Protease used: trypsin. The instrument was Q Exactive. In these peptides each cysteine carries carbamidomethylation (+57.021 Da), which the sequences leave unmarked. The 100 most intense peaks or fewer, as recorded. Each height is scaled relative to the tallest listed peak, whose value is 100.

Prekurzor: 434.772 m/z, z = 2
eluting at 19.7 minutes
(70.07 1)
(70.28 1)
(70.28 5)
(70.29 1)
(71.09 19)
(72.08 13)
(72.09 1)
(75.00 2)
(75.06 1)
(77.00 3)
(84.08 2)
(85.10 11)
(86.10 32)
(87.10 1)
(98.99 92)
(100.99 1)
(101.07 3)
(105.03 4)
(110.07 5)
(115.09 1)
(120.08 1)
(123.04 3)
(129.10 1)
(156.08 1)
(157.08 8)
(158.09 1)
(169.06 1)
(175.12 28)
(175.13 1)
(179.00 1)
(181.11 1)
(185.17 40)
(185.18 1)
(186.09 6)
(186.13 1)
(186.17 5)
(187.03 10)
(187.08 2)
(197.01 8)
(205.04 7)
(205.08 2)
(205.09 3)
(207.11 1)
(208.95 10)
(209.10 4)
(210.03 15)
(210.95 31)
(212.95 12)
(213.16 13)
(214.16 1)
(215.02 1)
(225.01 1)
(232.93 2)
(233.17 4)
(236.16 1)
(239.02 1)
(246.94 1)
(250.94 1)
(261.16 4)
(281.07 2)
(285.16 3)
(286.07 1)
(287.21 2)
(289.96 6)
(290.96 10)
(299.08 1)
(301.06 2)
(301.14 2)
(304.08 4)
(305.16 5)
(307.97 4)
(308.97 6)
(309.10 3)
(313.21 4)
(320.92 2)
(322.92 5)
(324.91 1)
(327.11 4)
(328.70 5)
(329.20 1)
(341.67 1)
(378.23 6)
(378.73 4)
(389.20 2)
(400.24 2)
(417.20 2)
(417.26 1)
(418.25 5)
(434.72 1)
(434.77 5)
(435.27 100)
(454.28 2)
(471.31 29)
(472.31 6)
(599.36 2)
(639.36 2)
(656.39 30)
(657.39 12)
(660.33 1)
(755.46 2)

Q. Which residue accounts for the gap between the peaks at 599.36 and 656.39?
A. The difference is 57.03, which corresponds to glycine (G), residue mass 57.02.

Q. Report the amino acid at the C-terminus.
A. Arginine, R.

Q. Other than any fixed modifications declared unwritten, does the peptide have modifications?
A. No, none.

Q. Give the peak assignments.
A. 185.17 is a2 | 86.10 is imm. L/I | 656.39 is y6 | 471.31 is y4 | 175.12 is y1 | 72.08 is imm. V | 213.16 is b2 | 657.39 is y6 iso1 | 472.31 is y4 iso1 | 378.23 is y7^2+ | 434.77 is precursor^2+ | 328.70 is y6^2+ | 378.73 is y7^2+ iso1 | 101.07 is imm. Q | 285.16 is internal-VGQ | 84.08 is imm. K-17 | 755.46 is y7 | 454.28 is y4-17 | 639.36 is y6-17 | 599.36 is y5 | 70.07 is imm. P | 236.16 is y4^2+ | 87.10 is imm. L/I iso1 | 158.09 is y1-17 | 329.20 is y6^2+ iso1 | 214.16 is b2 iso1

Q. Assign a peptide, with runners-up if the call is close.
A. LVGQPAKR (confidence 0.95)